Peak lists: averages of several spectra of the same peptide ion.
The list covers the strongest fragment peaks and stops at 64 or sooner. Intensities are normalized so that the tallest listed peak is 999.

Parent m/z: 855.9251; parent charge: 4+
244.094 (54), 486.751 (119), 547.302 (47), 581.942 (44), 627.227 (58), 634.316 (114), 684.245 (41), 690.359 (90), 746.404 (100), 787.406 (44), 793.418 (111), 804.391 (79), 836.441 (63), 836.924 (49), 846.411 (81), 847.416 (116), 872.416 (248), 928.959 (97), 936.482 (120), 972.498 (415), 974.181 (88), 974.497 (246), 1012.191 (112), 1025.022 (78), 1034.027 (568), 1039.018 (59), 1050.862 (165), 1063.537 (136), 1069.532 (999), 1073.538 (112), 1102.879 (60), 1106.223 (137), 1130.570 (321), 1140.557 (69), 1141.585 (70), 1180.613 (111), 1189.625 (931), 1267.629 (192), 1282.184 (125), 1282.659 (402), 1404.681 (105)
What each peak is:
547.30: y4
746.40: y6 +QA
972.50: y8 +PE
486.75: y8++
1073.54: y9 +T
1130.57: y10 +G
1267.63: y11 +H
634.32: y11++
1404.68: y12 +H
872.42: y15++ +HAM
581.94: y15+++
928.96: y16++ +L
1034.03: y18++ +PL
1189.63: y21++ +PTL
793.42: y21+++
1282.18: y23++ +GK
936.48: y25+++ +N(+0.98)E
974.18: y26+++ +L
1050.86: y28+++ +DD
1102.88: y30+++ +VG
1025.02: y18-H2O++
1180.61: y21-H2O++
Suggested sequence: NVGDDLN(+0.98)EGKPTLPLLHAMHHGTPEQAQMIR - leaning, 70% / N(+0.98)VGDDLNEGKPTLPLLHAMHHGTPEQAQMIR - doubtful, 30%
The fragments leave the site open.
Source protein: Octaprenyl diphosphate synthase (ispB, P0AD57)
Taxon: Escherichia coli

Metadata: Derived from Escherichia coli. The fragments were produced by HCD.